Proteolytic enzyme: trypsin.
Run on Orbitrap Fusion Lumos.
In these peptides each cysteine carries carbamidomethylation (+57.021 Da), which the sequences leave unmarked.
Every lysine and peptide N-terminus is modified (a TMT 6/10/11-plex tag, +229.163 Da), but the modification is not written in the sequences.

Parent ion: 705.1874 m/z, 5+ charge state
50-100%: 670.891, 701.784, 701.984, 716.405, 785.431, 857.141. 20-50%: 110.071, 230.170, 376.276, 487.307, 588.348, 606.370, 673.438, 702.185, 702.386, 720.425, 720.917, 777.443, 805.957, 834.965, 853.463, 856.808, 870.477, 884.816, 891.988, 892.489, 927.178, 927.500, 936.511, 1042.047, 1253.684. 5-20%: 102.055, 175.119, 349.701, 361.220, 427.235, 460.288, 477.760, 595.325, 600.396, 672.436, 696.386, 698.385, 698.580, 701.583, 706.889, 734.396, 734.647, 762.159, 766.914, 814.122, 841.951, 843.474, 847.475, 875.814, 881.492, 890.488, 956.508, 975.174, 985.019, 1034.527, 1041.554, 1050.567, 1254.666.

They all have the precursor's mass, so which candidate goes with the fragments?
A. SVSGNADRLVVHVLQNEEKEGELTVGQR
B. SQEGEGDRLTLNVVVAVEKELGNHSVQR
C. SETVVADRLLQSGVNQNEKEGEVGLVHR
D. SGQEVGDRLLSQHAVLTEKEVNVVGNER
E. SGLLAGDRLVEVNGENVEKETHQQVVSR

SGLLAGDRLVEVNGENVEKETHQQVVSR, option E. Matched fragment ions of the b and y series: 2 for A, 1 for B, 1 for C, 1 for D and 27 for E.

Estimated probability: 0.99
Interpreted peaks: 175.12 is y1; 361.22 is y3; 460.29 is y4; 588.35 is y5; 716.41 is y6; 853.46 is y7; 427.24 is y7(2+); 477.76 is y8(2+); 785.43 is y11(2+); 834.97 is y12(2+); 891.99 is y13(2+); 956.51 is y14(2+); 985.02 is y15(2+); 1042.05 is y16(2+); 487.31 is b3; 600.40 is b4; 843.47 is b7; 606.37 is b10(2+); 670.89 is b11(2+); 720.43 is b12(2+); 777.44 is b13(2+); 805.96 is b14(2+); 870.48 is b15(2+); 927.50 is b16(2+); 1041.55 is b18(2+); 856.81 is b20(3+); 890.49 is b21(3+); 349.70 is y6-H2O(2+); 701.58 is precursor-H2O(5+); 701.78 is precursor-NH3(5+); 102.06 is immonium E; 110.07 is immonium H; 230.17 is tag ion; 701.98 is precursor-NH3(5+) isotope; 702.19 is precursor-NH3(5+) 2nd isotope; 702.39 is precursor-NH3(5+) 3rd isotope; 857.14 is b20(3+) isotope; 892.49 is y13(2+) isotope